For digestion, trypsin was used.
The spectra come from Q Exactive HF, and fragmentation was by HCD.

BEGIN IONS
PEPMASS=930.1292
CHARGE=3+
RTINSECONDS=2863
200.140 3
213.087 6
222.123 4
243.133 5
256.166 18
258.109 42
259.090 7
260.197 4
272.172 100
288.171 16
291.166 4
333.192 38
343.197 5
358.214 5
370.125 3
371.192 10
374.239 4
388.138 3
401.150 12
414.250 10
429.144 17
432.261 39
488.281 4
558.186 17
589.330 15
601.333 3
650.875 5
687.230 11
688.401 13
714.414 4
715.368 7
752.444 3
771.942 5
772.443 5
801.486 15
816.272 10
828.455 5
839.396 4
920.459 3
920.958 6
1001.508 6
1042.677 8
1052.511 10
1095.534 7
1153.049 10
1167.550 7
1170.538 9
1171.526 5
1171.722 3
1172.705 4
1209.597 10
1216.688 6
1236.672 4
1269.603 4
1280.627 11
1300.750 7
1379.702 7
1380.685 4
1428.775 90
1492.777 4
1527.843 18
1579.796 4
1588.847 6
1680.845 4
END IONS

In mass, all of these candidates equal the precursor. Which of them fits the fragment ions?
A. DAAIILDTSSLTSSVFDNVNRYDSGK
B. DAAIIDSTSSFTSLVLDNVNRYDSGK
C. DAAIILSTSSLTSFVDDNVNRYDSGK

Option B, DAAIIDSTSSFTSLVLDNVNRYDSGK. Matched b and y ion counts: 8 for A, 15 for B and 8 for C.

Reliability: 0.99
Interpreted peaks: [(258.109, "b3"), (1280.627, "y11"), (371.192, "b4"), (1153.049, "y21^2"), (1052.511, "y9"), (1209.597, "y22^2"), (1095.534, "y20^2"), (1167.550, "y10"), (1379.702, "y12"), (1001.508, "y18^2"), (343.197, "a4"), (291.166, "y3"), (1579.796, "y14"), (1492.777, "y13"), (1680.845, "y15"), (839.396, "y7"), (920.459, "y8-H2O")]